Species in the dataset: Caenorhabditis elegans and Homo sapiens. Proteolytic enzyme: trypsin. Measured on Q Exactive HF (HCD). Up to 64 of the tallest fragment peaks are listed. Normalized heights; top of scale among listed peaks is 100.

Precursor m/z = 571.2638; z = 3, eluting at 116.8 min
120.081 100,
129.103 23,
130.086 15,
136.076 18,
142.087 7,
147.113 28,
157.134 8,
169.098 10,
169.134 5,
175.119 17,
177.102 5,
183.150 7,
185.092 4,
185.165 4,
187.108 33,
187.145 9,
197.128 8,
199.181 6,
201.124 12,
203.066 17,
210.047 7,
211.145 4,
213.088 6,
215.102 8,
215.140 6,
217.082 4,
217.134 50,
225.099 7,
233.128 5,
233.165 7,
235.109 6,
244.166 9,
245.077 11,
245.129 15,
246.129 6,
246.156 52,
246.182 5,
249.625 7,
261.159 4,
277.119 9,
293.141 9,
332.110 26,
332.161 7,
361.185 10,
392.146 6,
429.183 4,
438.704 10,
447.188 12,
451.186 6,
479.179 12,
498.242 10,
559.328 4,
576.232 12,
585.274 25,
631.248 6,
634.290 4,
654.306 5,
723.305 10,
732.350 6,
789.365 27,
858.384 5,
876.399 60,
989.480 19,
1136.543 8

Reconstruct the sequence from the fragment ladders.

Neutral precursor mass: 1710.770 Da, from m/z 571.2638 at charge 3+.

Reading the y ions from the C-terminus, with water plus a proton (19.018) as the start:
y1 175.119: +156.101 = R
y2 246.156: +71.037 = A
y3 361.185: +115.029 = D
y4 498.242: +137.057 = H
y5 585.274: +87.032 = S
y6 732.350: +147.076 = F
y7 789.365: +57.015 = G
y8 876.399: +87.034 = S
y9 989.480: +113.081 = L/I
y10 1136.543: +147.063 = F
What is left from the last y ion to MH+: 575.23 = a gap, not read here

b series (read from the N-terminus; start 1.007, a proton):
b2 245.129: +244.122 = possibly F + P, or L/I + M
b3 332.161: +87.032 = S
b4 447.188: +115.027 = D
b5 576.232: +129.044 = E
b6 723.305: +147.073 = F

From these steps alone: {244.122}SDEFLSGFSHDAR. I and L are not distinguished.

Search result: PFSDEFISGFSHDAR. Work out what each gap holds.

244.122: PF, 244.121 by calculation
Calculated mass 1710.764 Da; observed 1710.770 Da.

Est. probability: 0.99
Annotation:
175.119 y1
246.156 y2
361.185 y3
498.242 y4
249.625 y4++
585.274 y5
293.141 y5++
732.350 y6
789.365 y7
876.399 y8
438.704 y8++
989.480 y9
1136.543 y10
245.129 b2
332.161 b3
447.188 b4
576.232 b5
723.305 b6
858.384 y8-H2O
429.183 b4-H2O
217.134 a2
201.124 int IS
203.066 int SD
217.082 int DE-CO
225.099 int SH
233.165 int FI-CO
235.109 int FS
245.077 int DE
261.159 int FI
277.119 int EF
332.110 int SDE
392.146 int DEF
479.179 int FSDE
120.081 F immonium